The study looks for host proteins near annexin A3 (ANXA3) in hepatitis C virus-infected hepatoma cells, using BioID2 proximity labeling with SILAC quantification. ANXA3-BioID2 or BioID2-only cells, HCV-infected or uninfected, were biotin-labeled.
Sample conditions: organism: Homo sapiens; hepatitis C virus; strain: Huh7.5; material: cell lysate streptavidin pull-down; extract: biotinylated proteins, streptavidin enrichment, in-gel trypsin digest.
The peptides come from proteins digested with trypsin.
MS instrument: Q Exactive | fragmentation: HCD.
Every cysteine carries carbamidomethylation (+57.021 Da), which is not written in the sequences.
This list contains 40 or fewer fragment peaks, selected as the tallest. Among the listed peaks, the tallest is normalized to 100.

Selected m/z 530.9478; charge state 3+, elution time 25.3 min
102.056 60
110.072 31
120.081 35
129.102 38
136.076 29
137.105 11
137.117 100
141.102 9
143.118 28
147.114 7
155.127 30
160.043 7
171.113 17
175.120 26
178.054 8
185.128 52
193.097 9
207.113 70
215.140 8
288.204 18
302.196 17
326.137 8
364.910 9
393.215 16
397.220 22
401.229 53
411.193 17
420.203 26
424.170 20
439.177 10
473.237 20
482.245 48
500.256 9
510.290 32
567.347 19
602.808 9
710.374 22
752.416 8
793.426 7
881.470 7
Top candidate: TR[+10.0083]LELEENQM[+15.9949]K[+8.0142]R[+10.0083] (prob. 45%)
Neutral mass: 1589.822 Da
Matched peaks: imm. E 102.06, y1 185.13, y6^2+ 420.20, b4 510.29, y5 710.37, b6 752.42, b7 881.47